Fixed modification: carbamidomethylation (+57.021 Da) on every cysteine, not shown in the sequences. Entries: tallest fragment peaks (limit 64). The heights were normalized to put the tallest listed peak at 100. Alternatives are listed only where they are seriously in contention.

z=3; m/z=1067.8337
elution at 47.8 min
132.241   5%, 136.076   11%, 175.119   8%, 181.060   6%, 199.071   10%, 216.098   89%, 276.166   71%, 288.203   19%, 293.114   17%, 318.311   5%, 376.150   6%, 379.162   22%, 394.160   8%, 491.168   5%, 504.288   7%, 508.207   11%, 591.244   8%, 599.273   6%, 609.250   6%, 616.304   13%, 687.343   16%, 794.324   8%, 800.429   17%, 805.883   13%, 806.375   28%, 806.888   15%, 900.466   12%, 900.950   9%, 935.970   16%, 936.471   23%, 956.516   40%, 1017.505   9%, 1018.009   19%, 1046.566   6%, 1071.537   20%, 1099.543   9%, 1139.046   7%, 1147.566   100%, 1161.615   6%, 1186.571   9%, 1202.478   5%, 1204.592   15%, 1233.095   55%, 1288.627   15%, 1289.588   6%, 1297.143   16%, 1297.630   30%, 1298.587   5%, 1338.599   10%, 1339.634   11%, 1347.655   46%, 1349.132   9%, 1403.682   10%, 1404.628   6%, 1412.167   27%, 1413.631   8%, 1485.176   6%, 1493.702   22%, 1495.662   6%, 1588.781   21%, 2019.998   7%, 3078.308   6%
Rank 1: SQYETQGNPYYASARLWDDGVIAPQDTR, near certain
Modifications: none
Chemical formula: C140H205N39O48
Backbone bonds with an ion: 18 of 27
Protein: Propionyl CoA carboxylase beta subunit (lpg1827, Q5ZUH1)
Protein positions: 483-510
Protein's organism: Legionella pneumophila
Peak annotations: 175.119 (y1); 276.166 (y2); 616.304 (y5); 687.343 (y6); 800.429 (y7); 956.516 (y9); 1071.537 (y10); 1186.571 (y11); 900.466 (y16^2); 935.970 (y17^2); 1017.505 (y18^2); 1147.566 (y20^2); 1204.592 (y21^2); 1233.095 (y22^2); 1347.655 (y24^2); 1412.167 (y25^2); 1493.702 (y26^2); 216.098 (b2); 379.162 (b3); 508.207 (b4); 609.250 (b5); 794.324 (b7); 599.273 (y5-NH3); 1139.046 (y20-NH3^2); 1288.627 (y23-NH3^2); 1485.176 (y26-NH3^2); 199.071 (b2-NH3); 591.244 (b5-H2O); 293.114 (internal YE); 376.150 (internal YET-H2O); 394.160 (internal YET); 136.076 (imm(Y)); 936.471 (y17^2 isotope); 1018.009 (y18^2 isotope)

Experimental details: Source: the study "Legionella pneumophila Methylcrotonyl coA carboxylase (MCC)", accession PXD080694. Organisms in this study: Legionella pneumophila subsp. pneumophila and Legionella pneumophila subsp. pneumophila str. Philadelphia 1. Experimental condition: strain: Philadelphia 1 (ATCC 33152); extract: StrepXT affinity purification, SDS-PAGE gel band. Proteins were proteolysed with trypsin. The mass spectrometer used for acquisition was Orbitrap Exploris 240.